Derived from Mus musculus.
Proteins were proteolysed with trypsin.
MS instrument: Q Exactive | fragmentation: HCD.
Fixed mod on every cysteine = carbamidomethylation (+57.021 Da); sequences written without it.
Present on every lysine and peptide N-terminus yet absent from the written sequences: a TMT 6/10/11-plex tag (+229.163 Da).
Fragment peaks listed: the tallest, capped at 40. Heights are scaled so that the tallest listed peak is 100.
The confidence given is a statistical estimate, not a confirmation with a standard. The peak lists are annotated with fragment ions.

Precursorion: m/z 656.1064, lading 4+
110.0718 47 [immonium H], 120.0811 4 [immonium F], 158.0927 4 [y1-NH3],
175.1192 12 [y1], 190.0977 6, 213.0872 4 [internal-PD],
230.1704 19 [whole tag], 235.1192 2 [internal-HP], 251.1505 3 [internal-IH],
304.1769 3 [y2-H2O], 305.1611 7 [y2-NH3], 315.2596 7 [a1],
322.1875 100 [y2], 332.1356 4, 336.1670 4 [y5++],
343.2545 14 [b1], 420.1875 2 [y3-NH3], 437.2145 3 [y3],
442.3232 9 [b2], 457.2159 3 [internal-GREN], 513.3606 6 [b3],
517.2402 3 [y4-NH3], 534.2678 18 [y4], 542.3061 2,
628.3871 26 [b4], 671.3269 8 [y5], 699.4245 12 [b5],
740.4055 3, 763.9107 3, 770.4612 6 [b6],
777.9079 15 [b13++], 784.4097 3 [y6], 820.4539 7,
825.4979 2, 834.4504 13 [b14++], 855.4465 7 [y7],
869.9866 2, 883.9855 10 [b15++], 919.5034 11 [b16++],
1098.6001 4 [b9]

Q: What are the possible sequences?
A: IVADAANVDGRENLVAIHPDFR
Confidence in the match: very strong

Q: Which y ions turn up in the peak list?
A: y1, y2, y3, y4, y5, y6 and y7.